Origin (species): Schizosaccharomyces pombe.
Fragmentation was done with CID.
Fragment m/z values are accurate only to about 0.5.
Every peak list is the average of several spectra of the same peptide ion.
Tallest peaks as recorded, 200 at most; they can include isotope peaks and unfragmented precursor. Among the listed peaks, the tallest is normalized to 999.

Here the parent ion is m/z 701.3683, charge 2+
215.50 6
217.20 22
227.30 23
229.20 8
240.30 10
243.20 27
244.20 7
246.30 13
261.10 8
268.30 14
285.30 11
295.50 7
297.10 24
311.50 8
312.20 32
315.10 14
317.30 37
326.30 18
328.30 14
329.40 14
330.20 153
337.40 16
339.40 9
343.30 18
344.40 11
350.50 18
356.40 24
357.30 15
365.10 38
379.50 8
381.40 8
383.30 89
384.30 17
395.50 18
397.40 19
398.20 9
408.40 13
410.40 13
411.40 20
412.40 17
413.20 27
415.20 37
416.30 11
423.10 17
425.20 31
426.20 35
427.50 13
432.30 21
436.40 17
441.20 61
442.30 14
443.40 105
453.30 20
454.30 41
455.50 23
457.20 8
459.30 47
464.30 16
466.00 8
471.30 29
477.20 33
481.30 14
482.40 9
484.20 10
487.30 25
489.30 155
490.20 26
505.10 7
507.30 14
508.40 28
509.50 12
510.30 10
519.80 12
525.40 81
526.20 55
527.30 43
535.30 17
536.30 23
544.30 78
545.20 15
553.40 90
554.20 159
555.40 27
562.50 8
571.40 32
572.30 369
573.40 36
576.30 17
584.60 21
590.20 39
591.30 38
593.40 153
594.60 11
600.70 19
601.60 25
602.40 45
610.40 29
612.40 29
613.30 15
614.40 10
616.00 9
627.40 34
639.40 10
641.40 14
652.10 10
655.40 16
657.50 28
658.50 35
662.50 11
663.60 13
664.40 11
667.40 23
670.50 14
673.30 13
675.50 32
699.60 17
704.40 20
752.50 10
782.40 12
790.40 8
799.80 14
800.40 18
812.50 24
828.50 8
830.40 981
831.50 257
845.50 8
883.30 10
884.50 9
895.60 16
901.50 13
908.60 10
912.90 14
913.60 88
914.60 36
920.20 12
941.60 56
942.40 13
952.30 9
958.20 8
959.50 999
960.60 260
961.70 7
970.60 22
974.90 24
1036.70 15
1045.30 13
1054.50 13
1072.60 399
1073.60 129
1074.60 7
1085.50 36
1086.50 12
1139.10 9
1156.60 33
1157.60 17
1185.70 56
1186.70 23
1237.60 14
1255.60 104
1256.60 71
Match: TDILEMPIGDAVK, probability 0.95
Modifications: none; Monoisotopic mass: 1400.7221 Da; Matched intensity: 67%; Protein: Putative glycine--tRNA ligase (grs1, Q10179); Protein's organism: Schizosaccharomyces pombe; Stretches of unproven order: T1-D2, M6-P7
Matched peaks:
b2	217.20
b3-H2O	312.20
y3	317.30
b3	330.20
b4-H2O	425.20
y4	432.30
b4	443.40
y5	489.30
y5 iso1	490.20
a5	544.30
b5-H2O	554.20
b5	572.30
b5 iso1	573.40
y11++	593.40
y6	602.40
y8-H2O	812.50
y8	830.40
y8 iso1	831.50
b8	913.60
b8 iso1	914.60
y9-H2O	941.60
y9-H2O iso1	942.40
y9	959.50
y9 iso1	960.60
b9	970.60
y10	1072.60
y10 iso1	1073.60
b10	1085.50
b10 iso1	1086.50
b11	1156.60
b11 iso1	1157.60
y11	1185.70
y11 iso1	1186.70
b12	1255.60
b12 iso1	1256.60